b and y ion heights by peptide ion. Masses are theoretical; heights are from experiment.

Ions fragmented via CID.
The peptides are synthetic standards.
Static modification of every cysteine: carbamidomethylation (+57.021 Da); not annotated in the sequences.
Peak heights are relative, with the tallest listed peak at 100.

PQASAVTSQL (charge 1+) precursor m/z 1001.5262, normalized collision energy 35
297.1557	21	b3
347.1925	1	y3
384.1878	13	b4
448.2402	8	y4
455.2249	31	b5
547.3086	6	y5
554.2933	100	b6
618.3457	6	y6
655.3409	44	b7
705.3777	7	y7
742.3730	30	b8
776.4149	14	y8
870.4316	98	b9
904.4734	2	y9

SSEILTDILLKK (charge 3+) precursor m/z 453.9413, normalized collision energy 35
147.1128	7	y1
175.0713	12	b2
304.1139	4	b3
307.7336	13	y5^2
365.2471	2	y6^2
388.2918	5	y3
415.7709	11	y7^2
417.1980	4	b4
472.3130	32	y8^2
501.3759	6	y4
528.8550	30	y9^2
593.3763	100	y10^2
607.3555	2	b11^2
614.4600	3	y5
636.8923	30	y11^2
729.4869	3	y6
746.3567	1	b7
830.5346	2	y7

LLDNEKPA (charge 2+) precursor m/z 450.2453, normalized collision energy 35
187.1077	17	y2
227.1754	29	b2
315.2027	5	y3
337.1612	1	y6^2
342.2024	9	b3
393.7032	4	y7^2
405.7214	4	b7^2
444.2453	3	y4
558.2882	10	y5
585.2878	6	b5
673.3151	100	y6
713.3828	13	b6
786.3992	6	y7

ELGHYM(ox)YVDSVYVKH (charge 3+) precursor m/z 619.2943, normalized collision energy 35
243.1339	2	b2
273.6554	15	y4^2
284.1717	11	y2
323.1896	7	y5^2
366.7056	46	y6^2
383.2401	13	y3
424.2191	17	y7^2
437.2143	2	b4
455.6918	4	b7^2
473.7533	11	y8^2
505.2260	11	b8^2
546.3035	100	y4
555.2849	11	y9^2
562.7395	7	b9^2
600.2776	4	b5
606.2555	4	b10^2
628.8026	4	y10^2
645.3719	17	y5
655.7897	2	b11^2
710.3343	30	y11^2
732.4039	33	y6
737.3214	11	b12^2
747.3130	4	b6
778.8638	11	y12^2
786.8556	9	b13^2
807.3745	59	y13^2
847.4308	91	y7
850.9031	7	b14^2
910.3763	9	b7
946.4993	7	y8
1009.4448	4	b8
1109.5626	4	y9
1124.4717	7	b9
1211.5038	2	b10
1556.7202	4	y12

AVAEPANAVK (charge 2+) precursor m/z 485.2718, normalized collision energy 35
147.1128	2	y1
171.1128	20	b2
242.1499	13	b3
246.1812	2	y2
300.1792	16	y6^2
317.2183	2	y3
364.7005	1	y7^2
371.1925	45	b4
400.2191	22	y8^2
431.2613	2	y4
449.7533	4	y9^2
468.2453	17	b5
502.2984	2	y5
539.2824	2	b6
599.3511	100	y6
653.3253	2	b7
724.3624	3	b8
728.3937	19	y7
799.4308	79	y8
823.4308	7	b9